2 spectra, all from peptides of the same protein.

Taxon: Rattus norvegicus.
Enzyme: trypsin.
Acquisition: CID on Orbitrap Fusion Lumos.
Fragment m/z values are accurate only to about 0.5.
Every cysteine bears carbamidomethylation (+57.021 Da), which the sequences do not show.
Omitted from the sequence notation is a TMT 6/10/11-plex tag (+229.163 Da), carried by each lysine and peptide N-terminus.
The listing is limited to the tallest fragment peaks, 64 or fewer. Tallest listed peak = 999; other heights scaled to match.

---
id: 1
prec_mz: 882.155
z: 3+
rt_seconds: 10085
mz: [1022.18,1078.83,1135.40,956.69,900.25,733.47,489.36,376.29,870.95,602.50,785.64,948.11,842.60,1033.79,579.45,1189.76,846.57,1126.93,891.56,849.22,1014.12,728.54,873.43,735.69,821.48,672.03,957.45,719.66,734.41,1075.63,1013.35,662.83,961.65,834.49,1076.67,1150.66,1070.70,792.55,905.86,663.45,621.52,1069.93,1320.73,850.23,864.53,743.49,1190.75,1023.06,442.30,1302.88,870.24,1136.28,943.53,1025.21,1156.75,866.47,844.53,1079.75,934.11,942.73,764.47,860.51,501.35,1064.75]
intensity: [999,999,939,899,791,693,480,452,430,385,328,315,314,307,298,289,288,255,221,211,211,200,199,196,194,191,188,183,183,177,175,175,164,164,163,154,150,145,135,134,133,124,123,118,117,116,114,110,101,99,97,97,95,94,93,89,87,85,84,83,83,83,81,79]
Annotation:
ion	m/z
y1 +K	376.29
y2 +I	489.36
y3 +L	602.50
y4 +M	733.47
y5 +I	846.57
y6 +D	961.65
y7 +N	1075.63
y8 +N	1189.76
y9 +L	1302.88
y16^2	1033.79
b2 +IV	442.30
b3 +H	579.45
b9^2	621.52
b10^2 +T	672.03
b11^2 +L	728.54
b12^2 +N	785.64
b13^2 +N	842.60
b14^2 +D	900.25
b15^2 +I	956.69
b16^2 +M	1022.18
b17^2 +L	1078.83
b18^2 +I	1135.40
b10-H2O^2	662.83
y4 isotope	734.41
y8 isotope	1190.75
Possible identities:
#1 IVHPSYNSNTLNNDIMLIK, probability 0.99

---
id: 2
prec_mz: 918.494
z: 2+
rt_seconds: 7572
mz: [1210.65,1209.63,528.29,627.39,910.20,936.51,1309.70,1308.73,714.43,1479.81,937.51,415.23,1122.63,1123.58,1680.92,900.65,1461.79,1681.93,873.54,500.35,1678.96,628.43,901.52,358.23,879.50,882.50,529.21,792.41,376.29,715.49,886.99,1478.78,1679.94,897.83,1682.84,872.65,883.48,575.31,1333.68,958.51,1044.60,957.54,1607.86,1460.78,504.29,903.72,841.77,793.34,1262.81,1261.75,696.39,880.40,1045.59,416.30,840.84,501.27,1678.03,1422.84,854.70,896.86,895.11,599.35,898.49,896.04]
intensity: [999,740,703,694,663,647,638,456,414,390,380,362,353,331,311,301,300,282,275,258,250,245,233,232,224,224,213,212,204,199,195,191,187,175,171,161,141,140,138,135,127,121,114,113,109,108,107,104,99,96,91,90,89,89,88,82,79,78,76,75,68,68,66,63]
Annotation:
ion	m/z
y1 +K	376.29
y2 +Q	504.29
y3 +A	575.31
y5 +GC	792.41
y6 +S	879.50
y7 +G	936.51
y8 +W	1122.63
y9 +S	1209.63
y10 +V	1308.73
y12 +GI	1478.78
b1 +Q	358.23
b2 +G	415.23
b3 +I	528.29
b4 +V	627.39
b5 +S	714.43
b6 +W	900.65
b7 +G	957.54
b8 +S	1044.60
b10 +GC	1261.75
y12-NH3	1461.79
b5-H2O	696.39
b6-H2O	882.50
a3	500.35
a4	599.35
b12 or y12-H2O	1460.78
b2 isotope	416.30
b3 isotope	529.21
b4 isotope	628.43
b5 isotope	715.49
y5 isotope	793.34
y6 isotope	880.40
y7 isotope	937.51
b8 isotope	1045.59
Possible identities:
#1 QGIVSWGSGCAQK, probability 0.99

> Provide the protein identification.
Serine protease 1 (PRSS1, P00760, Bos taurus).

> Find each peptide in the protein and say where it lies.
IVHPSYNSNTLNNDIMLIK (94-112), QGIVSWGSGCAQK (211-223).

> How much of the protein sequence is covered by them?
A total of 32 of 246 residues (13%).